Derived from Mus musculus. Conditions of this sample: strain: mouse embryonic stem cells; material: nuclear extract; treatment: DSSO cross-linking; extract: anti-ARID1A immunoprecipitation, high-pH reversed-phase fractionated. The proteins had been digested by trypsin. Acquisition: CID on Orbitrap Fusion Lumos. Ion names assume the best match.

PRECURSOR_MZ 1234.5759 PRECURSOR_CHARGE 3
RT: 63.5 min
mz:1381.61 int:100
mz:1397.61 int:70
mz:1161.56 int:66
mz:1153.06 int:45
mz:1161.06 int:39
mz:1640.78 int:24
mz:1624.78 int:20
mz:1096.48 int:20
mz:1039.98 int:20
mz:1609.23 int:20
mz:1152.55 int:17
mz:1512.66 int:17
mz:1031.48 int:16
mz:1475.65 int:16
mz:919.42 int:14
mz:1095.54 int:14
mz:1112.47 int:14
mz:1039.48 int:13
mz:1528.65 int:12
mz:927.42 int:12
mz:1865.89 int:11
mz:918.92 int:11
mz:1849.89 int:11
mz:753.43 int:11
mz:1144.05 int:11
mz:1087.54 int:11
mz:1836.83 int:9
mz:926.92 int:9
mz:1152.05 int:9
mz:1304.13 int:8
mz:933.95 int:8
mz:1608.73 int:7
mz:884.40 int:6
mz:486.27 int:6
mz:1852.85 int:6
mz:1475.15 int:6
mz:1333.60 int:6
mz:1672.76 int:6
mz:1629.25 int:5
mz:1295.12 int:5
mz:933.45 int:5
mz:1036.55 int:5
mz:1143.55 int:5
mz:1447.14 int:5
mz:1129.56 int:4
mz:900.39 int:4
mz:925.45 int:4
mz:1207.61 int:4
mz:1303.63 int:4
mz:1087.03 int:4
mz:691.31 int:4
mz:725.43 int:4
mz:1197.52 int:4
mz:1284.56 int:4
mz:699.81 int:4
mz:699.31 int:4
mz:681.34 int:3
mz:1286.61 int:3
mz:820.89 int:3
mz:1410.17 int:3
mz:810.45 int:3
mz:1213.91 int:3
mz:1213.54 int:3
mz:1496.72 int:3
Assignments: 884.40 [y8], 1096.48 [y10 +PD], 1197.52 [y11 +T], 1284.56 [y12 +S], 1381.61 [y13 +P], 691.31 [y13²⁺], 1512.66 [y14 +M], 1836.83 [y17 +PNL], 918.92 [y17²⁺], 1031.48 [y19²⁺ +PQ], 1475.15 [y29²⁺], 1608.73 [y32²⁺ +PGI], 486.27 [b4], 753.43 [b7 +PGI], 810.45 [b8 +G], 1036.55 [b10 +PE], 1207.61 [b12 +GN], 1640.78 [b17], 820.89 [b17²⁺], 1865.89 [b19 +PQ], 933.45 [b19²⁺], 1095.54 [b22²⁺ +PNL], 1161.06 [b23²⁺ +M], 1303.63 [b26²⁺ +PST], 1087.03 [b22-NH3²⁺], 1152.05 [b23-H2O²⁺], 1152.55 [b23-NH3²⁺], 1295.12 [b26-NH3²⁺], 725.43 [a7], 681.34 [internal PQPNLM], 919.42 [y17²⁺+i], 933.95 [b19²⁺+i], 1153.06 [b23-NH3²⁺+i], 1161.56 [b23²⁺+i], 1304.13 [b26²⁺+i], 1475.65 [y29²⁺+i], 1609.23 [y32²⁺+i]
Best hit: VRTEPGIGPEGNM(ox)GTGAPQPNLMPSTPDSGMYSPSR
Confidence: very low